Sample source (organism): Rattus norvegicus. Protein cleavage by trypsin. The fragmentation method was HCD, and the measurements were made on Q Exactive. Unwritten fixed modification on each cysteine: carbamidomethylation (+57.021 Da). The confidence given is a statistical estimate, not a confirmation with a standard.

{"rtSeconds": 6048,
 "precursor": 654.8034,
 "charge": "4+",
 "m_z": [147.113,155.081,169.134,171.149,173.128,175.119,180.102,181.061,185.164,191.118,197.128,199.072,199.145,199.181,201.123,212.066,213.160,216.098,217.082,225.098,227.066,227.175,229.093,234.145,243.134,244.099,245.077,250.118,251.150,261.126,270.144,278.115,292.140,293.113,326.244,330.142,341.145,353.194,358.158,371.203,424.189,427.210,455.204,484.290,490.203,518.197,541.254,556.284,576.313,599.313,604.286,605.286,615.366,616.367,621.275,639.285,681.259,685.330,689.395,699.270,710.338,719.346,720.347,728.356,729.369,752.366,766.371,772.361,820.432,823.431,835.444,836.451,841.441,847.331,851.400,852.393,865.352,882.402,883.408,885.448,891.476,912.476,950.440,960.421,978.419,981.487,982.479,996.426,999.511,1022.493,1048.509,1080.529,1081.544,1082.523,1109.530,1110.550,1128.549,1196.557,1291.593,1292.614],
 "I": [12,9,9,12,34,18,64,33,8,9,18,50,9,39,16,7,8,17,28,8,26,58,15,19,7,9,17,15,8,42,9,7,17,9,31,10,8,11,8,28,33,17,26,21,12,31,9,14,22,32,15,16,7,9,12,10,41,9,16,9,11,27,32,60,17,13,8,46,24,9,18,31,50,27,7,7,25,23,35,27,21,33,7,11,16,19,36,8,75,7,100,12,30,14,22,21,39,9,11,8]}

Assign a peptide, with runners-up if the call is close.
EDPGHYPSLTNNYESALEDLHSK [very strong, 99%]

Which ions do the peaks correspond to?
147.113 (y1), 217.082 (a2), 227.066 (b2-H2O), 234.145 (y2), 245.077 (b2), 292.140 (internal PGH), 330.142 (internal TNN), 353.194 (y3-H2O), 358.158 (internal LED), 371.203 (y3), 455.204 (internal PGHY), 484.290 (y4), 518.197 (b5-H2O), 599.313 (y5), 639.285 (internal PGHYPS), 681.259 (b6-H2O), 699.270 (b6), 710.338 (y6-H2O), 728.356 (y6), 823.431 (y7-H2O), 841.441 (y7), 865.352 (b8-H2O), 912.476 (y8), 978.419 (b9-H2O), 981.487 (y9-H2O), 982.479 (y9-NH3), 996.426 (b9), 999.511 (y9), 1109.530 (y19(2+)), 1110.550 (y10-H2O), 1128.549 (y10)